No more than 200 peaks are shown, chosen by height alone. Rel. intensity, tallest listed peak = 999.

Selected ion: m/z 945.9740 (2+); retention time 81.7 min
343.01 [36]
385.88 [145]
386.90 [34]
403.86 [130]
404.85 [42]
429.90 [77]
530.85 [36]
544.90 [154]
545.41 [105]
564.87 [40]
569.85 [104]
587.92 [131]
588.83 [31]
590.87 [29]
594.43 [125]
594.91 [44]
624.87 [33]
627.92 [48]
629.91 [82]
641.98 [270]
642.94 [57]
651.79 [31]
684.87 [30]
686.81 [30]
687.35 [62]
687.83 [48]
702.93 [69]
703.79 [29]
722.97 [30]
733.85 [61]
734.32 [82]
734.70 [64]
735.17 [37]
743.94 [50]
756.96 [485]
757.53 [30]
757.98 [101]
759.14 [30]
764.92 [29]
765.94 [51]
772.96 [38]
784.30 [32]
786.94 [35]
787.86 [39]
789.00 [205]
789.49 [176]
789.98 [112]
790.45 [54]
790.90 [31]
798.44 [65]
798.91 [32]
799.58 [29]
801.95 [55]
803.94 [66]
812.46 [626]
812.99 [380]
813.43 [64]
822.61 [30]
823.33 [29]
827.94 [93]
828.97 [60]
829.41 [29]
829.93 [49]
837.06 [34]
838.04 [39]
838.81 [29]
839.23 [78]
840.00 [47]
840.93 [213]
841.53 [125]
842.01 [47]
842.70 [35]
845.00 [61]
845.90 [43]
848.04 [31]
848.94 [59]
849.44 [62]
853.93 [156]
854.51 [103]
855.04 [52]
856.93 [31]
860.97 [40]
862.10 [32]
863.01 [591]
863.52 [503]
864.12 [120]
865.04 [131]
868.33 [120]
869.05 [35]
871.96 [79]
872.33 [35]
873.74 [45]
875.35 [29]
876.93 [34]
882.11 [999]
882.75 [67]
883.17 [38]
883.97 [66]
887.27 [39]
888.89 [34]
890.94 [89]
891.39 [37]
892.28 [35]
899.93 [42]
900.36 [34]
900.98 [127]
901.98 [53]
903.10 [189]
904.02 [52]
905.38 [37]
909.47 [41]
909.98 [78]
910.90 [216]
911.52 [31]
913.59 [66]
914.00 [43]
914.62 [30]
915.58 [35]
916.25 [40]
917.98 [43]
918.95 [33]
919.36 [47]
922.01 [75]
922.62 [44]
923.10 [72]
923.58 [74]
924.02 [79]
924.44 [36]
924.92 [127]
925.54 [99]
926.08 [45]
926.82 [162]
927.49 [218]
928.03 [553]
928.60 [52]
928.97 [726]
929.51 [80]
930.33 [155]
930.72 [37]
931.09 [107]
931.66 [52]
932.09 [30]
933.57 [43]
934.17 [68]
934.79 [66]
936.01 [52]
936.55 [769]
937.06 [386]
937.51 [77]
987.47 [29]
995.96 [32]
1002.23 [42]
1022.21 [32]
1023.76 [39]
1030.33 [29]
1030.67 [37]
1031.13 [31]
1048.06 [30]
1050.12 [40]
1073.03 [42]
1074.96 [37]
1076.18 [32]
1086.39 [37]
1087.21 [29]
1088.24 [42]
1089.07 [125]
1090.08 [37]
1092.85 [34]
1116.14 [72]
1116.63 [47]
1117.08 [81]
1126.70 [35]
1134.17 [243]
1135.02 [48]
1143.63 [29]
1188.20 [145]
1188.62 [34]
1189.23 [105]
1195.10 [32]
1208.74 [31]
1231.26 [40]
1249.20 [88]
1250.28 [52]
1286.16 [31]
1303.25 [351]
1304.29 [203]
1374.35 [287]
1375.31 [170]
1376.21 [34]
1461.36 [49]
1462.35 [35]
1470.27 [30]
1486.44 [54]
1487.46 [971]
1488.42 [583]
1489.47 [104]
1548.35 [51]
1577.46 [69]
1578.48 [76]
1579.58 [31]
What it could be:
1) [TMT6plex]-LSPDDANFVDAIHTF, 99%
Elemental formula: C83[13C]4H128N19[15N]O27; Calculated monoisotopic mass: 1889.9362 Da; Precursor mass error: -1.5 ppm; Bonds covered: 12 of 14; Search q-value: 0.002; Organism: Homo sapiens
Peak annotations: 343.01 is b1, 385.88 is y3-H2O, 386.90 is y3-H2O isotope, 403.86 is y3, 404.85 is y3 isotope, 429.90 is b2, 587.92 is y5, 588.83 is y5 isotope, 641.98 is b4, 642.94 is b4 isotope, 702.93 is y6, 703.79 is y6 isotope, 756.96 is b5, 812.46 is b13 2+, 827.94 is b6, 828.97 is b6 isotope, 863.01 is b14 2+, 936.55 is parent-H2O 2+, 1089.07 is b8, 1090.08 is b8 isotope, 1134.17 is y10, 1135.02 is y10 isotope, 1188.20 is b9, 1231.26 is y11-H2O, 1249.20 is y11, 1250.28 is y11 isotope, 1303.25 is b10, 1304.29 is b10 isotope, 1374.35 is b11, 1375.31 is b11 isotope, 1461.36 is y13, 1462.35 is y13 isotope, 1487.46 is b12, 1488.42 is b12 isotope, 1548.35 is y14

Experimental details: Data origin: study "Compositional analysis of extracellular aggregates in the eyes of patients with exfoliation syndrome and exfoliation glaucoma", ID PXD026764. Species of origin: Homo sapiens. Experimental condition: material: lens capsule; fraction: 21% acetonitrile elution step. Cleaved with trypsin. Instrument: Orbitrap Fusion, CID. Fragment m/z values are accurate only to about 0.5.